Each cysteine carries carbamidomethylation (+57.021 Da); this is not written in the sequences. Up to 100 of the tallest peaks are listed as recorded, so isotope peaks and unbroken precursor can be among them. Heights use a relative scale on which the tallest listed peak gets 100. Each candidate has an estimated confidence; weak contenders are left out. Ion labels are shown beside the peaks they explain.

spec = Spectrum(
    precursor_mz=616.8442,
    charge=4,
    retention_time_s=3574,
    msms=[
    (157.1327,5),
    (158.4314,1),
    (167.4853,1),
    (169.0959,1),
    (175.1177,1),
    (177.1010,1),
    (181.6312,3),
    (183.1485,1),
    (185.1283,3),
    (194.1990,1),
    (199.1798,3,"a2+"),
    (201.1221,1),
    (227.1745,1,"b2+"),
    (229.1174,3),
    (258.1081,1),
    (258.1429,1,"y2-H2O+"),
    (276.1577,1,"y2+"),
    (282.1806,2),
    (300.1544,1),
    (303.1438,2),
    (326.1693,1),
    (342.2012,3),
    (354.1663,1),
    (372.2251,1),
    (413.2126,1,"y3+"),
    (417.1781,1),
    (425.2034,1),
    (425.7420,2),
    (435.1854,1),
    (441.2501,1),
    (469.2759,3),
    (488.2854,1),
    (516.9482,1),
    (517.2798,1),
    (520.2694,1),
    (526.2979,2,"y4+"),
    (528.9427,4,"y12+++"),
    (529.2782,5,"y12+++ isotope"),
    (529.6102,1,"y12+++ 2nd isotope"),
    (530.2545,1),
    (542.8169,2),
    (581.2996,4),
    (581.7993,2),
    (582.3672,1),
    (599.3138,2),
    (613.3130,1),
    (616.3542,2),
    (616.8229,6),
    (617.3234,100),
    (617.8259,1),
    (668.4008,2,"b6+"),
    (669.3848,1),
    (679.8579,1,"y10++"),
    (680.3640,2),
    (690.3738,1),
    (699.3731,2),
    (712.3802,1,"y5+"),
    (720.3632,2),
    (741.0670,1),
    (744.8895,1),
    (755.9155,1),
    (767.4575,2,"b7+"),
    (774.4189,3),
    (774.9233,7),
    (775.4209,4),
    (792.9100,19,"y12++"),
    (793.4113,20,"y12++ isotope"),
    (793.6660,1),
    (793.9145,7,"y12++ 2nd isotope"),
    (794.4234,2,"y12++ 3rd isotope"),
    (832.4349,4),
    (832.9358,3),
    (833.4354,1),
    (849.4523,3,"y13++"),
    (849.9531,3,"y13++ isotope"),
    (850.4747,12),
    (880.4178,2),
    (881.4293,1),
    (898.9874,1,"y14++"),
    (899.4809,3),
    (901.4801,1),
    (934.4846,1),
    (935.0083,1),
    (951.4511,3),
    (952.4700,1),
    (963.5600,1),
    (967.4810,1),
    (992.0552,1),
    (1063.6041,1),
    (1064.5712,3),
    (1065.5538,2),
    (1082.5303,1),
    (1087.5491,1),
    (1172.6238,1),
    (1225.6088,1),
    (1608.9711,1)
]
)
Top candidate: LLQELAVIPEYRDVIWLHEK (good)
PTMs: none
Chemical formula: C116H182N28O31
Calculated monoisotopic mass: 2463.3526 Da
Mass error: -2.0 ppm
Intensity explained: 25%
Cleavages seen: 9 of 19
Protein's organism: Saccharomyces cerevisiae
Precursor neutral mass: 2463.348 Da
Order taken from the database: Q3-A6, P9-E10, Y11-I15, E19-K20

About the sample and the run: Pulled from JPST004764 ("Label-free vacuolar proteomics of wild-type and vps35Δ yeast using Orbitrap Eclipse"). Sample origin: Saccharomyces cerevisiae. The sample: strain: BY4741; material: isolated vacuoles; genotype: wild type; time: stationary phase. The proteins were cleaved with trypsin. How were the spectra acquired? On Orbitrap Eclipse, using HCD.